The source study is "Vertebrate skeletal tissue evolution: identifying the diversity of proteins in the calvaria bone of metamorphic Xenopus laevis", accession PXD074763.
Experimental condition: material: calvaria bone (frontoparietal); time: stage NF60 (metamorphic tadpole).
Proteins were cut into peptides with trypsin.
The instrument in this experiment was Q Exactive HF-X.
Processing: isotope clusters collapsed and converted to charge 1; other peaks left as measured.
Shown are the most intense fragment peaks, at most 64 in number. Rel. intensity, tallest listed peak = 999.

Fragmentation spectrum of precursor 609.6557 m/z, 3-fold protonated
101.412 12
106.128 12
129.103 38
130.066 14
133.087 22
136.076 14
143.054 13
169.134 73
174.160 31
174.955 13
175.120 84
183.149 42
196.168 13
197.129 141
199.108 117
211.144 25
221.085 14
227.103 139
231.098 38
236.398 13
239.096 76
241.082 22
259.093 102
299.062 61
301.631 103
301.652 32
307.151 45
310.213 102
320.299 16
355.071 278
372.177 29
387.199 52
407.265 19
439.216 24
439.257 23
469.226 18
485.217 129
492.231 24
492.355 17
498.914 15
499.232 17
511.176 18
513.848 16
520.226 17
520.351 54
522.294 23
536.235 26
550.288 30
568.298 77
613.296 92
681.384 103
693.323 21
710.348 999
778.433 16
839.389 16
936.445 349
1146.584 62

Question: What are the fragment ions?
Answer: 169.134 int. PV-CO, 175.120 y1, 183.149 int. IP-CO, 197.129 int. PV, 199.108 int. PE-CO, 211.144 int. IP, 227.103 int. PE, 231.098 a2, 241.082 b2-H2O, 259.093 b2, 307.151 y5++, 310.213 int. IPV, 372.177 b3, 387.199 y3, 407.265 int. PVLP, 439.257 int. EIPV, 469.226 b4, 520.351 int. PVLPI, 536.235 int. PPEPD, 550.288 b5-H2O, 568.298 b5, 613.296 y5, 681.384 b6, 693.323 y6-NH3, 710.348 y6, 778.433 b7, 839.389 y7, 936.445 y8, 1146.584 y10

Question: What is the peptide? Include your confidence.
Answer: EEIPVLPIPEPPEPDR, near certain

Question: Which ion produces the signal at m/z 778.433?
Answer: At m/z 778.433: b7, corresponding to the first 7 residues (EEIPVLP), charge 1+.

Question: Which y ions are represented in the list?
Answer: y1, y3, y5, y6, y7, y8 and y10.

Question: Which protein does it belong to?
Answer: F5/8 type C domain-containing protein (aebp1.L, A0A974HU55), residues 264 to 279.

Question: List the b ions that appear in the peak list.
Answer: b2, b3, b4, b5, b6 and b7.